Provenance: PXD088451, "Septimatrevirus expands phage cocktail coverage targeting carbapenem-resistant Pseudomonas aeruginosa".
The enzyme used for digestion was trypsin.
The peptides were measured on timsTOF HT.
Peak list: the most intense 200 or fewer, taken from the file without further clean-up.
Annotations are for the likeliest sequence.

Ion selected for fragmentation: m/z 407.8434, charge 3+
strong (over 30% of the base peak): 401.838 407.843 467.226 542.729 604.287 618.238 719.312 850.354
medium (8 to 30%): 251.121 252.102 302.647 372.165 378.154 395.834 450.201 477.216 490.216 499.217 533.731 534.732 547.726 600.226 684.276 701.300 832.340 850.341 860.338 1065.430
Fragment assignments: y3 +YER at 467.226, y4 +H at 604.287, y4++ at 302.647, y5 +D at 719.312, y6 +M at 850.354, y7++ +F at 499.217, y8++ +S at 542.729, b3 +HSF at 372.165, b5 +MD at 618.238, b6++ +H at 378.154, y3-NH3 at 450.201, y5-H2O at 701.300, y6-H2O at 832.340, y7-H2O++ at 490.216, y8-H2O++ at 533.731, b5-H2O at 600.226, p-H2O+++ at 401.838, p+++ at 407.843
Rank 1: HSFMDHYER, 99%
Theoretical neutral mass: 1220.5033 Da
Mass error: +4.2 ppm
Cleavages seen: 6 of 8